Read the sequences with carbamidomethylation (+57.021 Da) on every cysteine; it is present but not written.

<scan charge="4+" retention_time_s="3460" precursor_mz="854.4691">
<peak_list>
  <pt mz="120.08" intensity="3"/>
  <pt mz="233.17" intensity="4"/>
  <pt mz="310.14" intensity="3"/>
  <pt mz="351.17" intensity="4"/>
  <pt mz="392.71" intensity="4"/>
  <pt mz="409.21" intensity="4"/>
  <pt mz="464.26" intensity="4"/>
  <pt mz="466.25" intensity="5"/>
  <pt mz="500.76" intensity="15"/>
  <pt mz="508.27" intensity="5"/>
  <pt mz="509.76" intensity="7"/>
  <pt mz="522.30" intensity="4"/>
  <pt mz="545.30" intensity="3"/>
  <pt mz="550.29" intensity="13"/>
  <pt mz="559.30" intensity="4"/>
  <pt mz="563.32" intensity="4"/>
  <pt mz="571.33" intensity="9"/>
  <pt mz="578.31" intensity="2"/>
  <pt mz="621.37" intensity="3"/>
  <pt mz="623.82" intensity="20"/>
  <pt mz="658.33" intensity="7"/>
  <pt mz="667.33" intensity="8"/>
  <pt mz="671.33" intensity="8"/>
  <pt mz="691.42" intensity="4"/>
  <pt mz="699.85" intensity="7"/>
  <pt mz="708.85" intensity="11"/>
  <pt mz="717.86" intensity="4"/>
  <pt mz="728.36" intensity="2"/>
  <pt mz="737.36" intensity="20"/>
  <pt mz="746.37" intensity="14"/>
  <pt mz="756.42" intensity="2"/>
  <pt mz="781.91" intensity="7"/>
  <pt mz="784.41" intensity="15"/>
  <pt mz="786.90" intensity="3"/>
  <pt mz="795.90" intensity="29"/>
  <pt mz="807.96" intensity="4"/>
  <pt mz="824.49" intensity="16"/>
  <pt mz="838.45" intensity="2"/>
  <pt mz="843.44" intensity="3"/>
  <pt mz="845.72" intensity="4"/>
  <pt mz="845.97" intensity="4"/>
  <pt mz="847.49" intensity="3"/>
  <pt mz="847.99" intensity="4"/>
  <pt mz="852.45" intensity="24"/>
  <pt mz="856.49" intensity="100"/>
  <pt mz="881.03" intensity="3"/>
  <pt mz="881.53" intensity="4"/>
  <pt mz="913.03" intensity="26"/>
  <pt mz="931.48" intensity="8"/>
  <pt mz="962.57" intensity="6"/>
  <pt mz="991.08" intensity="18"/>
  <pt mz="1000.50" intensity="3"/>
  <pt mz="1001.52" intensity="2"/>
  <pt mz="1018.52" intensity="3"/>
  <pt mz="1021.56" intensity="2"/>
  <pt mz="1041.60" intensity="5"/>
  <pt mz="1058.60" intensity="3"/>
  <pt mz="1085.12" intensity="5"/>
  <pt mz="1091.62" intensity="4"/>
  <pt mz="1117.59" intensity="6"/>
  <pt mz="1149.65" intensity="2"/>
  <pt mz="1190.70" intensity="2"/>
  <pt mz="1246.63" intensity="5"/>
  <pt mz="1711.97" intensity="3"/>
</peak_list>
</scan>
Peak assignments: 351.17 [y(3) +M(+15.99)GK], 464.26 [y(4) +L], 563.32 [y(5) +V], 691.42 [y(6) +K], 1091.62 [y(10)], 1190.70 [y(11) +V], 807.96 [y(15)++], 1711.97 [y(16) +P], 856.49 [y(16)++], 571.33 [y(16)+++], 913.03 [y(17)++ +L], 962.57 [y(18)++ +V], 991.08 [y(19)++ +G], 1041.60 [y(20)++ +T], 1085.12 [y(21)++ +S], 1149.65 [y(22)++ +E], 508.27 [b(4)], 671.33 [b(5) +Y], 784.41 [b(6) +I], 392.71 [b(6)++], 931.48 [b(7) +F], 466.25 [b(7)++], 1018.52 [b(8) +S], 509.76 [b(8)++], 1117.59 [b(9) +V], 559.30 [b(9)++], 1246.63 [b(10) +E], 623.82 [b(10)++], 667.33 [b(11)++ +S], 717.86 [b(12)++ +T], 746.37 [b(13)++ +G], 795.90 [b(14)++ +V], 852.45 [b(15)++ +L], 824.49 [y(16)-CH4SO++], 847.49 [y(16)-H2O++], 847.99 [y(16)-NH3++], 881.03 [y(17)-CH4SO++], 1000.50 [b(8)-H2O], 500.76 [b(8)-H2O++], 550.29 [b(9)-H2O++], 658.33 [b(11)-H2O++], 708.85 [b(12)-H2O++], 737.36 [b(13)-H2O++], 786.90 [b(14)-H2O++], 843.44 [b(15)-H2O++], 756.42 [a(6)], 310.14 [int(PPD)], 409.21 [int(PPDV)], 522.30 [int(PPDVL)], 621.37 [int(PPDVLV)], 120.08 [imm. F], 881.53 [y(17)-CH4SO++ M+1]
Possible identities:
  VRDHYIFSVESTGVLPPDVLVSEAIKVLM(+15.99)GK - secure, 99%
Modifications: oxidation on M29
Molecular formula: C155H252N38O46S
Monoisotopic mass: 3413.8269 Da
From protein: DNA-directed RNA polymerases I and III subunit RPAC1 (POLR1C, O15160)
Organism: Homo sapiens
Neutral mass: 3413.847 Da

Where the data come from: The biological material was derived from Homo sapiens. Enzyme: trypsin. Fragmentation was carried out by HCD.